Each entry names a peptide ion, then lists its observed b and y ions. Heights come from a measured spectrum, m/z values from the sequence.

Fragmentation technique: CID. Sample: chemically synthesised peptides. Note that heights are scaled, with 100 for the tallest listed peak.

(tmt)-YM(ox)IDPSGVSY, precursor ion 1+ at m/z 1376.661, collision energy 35
393.234 3 b1
540.269 5 b2
609.288 3 y6
653.353 7 b3
768.380 100 b4
952.465 5 b6
1009.486 8 b7
1108.555 34 b8
1195.587 14 b9

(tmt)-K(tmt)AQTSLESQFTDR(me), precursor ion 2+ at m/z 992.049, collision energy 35
304.162 1 y2
405.209 2 y3
448.709 1 y7^2
544.347 16 b6^2
552.278 5 y4
587.428 57 b1
599.291 1 y10^2
608.869 27 b7^2
652.385 18 b8^2
658.465 21 b2
663.320 4 y11^2
680.336 4 y5
698.839 5 y12^2
716.414 37 b9^2
767.368 75 y6
786.524 32 b3
789.948 24 b10^2
840.472 20 b11^2
887.571 16 b4
896.411 17 y7
897.986 57 b12^2
974.604 82 b5
1009.495 10 y8
1087.688 20 b6
1096.527 23 y9
1197.575 25 y10
1216.730 78 b7
1303.762 12 b8
1325.633 16 y11
1396.670 65 y12
1431.821 19 b9
1578.889 9 b10
1679.937 4 b11
1794.964 100 b12

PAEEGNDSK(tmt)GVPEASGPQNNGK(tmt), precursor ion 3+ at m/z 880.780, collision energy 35
298.140 8 b3
376.276 9 y1
427.182 9 b4
433.297 17 y2
443.751 9 y6^2
472.262 8 y7^2
484.204 1 b5
515.778 4 y8^2
547.340 16 y3
551.296 3 y9^2
579.285 8 b9^2
598.247 10 b6
607.796 10 b10^2
657.330 67 b11^2
661.383 13 y4
664.344 100 y11^2
713.274 24 b7
742.389 5 y13^2
770.378 16 b13^2
789.442 6 y5
800.306 6 b8
805.897 29 b14^2
849.413 65 b15^2
886.494 15 y6
921.018 4 y14^2
926.450 5 b17^2
943.516 31 y7
964.534 43 y15^2
990.479 4 b18^2
1022.047 6 y16^2
1030.548 25 y8
1047.500 9 b19^2
1079.069 3 y17^2
1101.585 14 y9
1104.522 12 b20^2
1107.579 12 y18^2
1133.033 3 b21^2
1157.564 7 b9
1172.101 6 y19^2
1214.585 3 b10
1230.628 2 y10
1236.622 5 y20^2
1272.141 1 y21^2
1313.653 66 b11
1327.680 89 y11
1483.770 3 y13
1539.749 5 b13
1610.786 3 b14
1697.818 2 b15
1754.839 4 b16

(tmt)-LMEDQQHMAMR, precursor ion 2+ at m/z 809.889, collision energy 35
306.159 2 y2
343.254 14 b1
377.197 5 y3
474.295 12 b2
508.237 8 y4
556.274 22 b7^2
603.337 19 b3
621.794 16 b8^2
638.765 3 y10^2
645.296 12 y5
657.313 30 b9^2
718.364 100 b4
722.833 7 b10^2
773.355 8 y6
846.423 9 b5
901.413 88 y7
974.481 18 b6
1016.440 19 y8
1111.540 9 b7
1145.483 12 y9
1242.581 7 b8
1276.523 28 y10
1313.618 6 b9
1444.658 9 b10

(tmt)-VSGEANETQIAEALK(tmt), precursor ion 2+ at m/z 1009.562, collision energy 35
376.276 32 y1
473.292 2 b3
489.360 32 y2
560.397 26 y3
602.335 3 b4
616.358 5 y9^2
673.372 4 b5
760.477 5 y5
787.415 21 b6
845.446 7 y14^2
873.561 64 y6
916.457 16 b7
1017.505 4 b8
1102.667 5 y8
1145.564 100 b9
1231.710 20 y9
1345.752 25 y10
1458.727 17 b12
1529.765 18 b13
1545.832 21 y12
1642.849 30 b14
1689.886 3 y14